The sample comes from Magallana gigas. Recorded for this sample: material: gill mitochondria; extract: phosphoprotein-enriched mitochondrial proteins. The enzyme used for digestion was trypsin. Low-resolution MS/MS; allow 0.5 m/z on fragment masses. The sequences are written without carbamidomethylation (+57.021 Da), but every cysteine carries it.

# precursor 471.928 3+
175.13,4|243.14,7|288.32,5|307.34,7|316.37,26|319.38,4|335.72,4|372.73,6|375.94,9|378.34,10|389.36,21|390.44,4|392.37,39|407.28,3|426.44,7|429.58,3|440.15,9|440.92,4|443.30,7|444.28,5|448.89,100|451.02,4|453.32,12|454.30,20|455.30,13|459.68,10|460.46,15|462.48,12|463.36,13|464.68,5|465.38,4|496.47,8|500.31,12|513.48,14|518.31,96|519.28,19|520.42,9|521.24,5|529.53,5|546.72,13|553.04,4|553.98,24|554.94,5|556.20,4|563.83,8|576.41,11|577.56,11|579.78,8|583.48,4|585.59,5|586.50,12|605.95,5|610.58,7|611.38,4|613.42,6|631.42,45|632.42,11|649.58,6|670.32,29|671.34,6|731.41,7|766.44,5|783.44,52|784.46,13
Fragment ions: 175.13: y1, 243.14: b2, 288.32: y2, 316.37: y5 2+, 335.72: b6 2+, 372.73: y6 2+, 389.36: y3, 390.44: y3 iso1, 392.37: b7 2+, 448.89: b8 2+, 465.38: y8 2+, 500.31: y4-H2O, 513.48: b9 2+, 518.31: y4, 519.28: y4 iso1, 563.83: b10 2+, 586.50: y10 2+, 613.42: y5-H2O, 631.42: y5, 632.42: y5 iso1, 670.32: b6, 671.34: b6 iso1, 766.44: b7-NH3, 783.44: b7, 784.46: b7 iso1
Call: NQIEANILETIR (confidence 0.99)
PTMs: none
Molecular formula: C60H104N18O21
Monoisotopic mass: 1412.7623 Da
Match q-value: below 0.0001
Protein: Vacuolar protein sorting-associated protein 13C (CGI_10026852, K1QCU7)
Position in protein: 61-72
Measured neutral mass: 1412.762 Da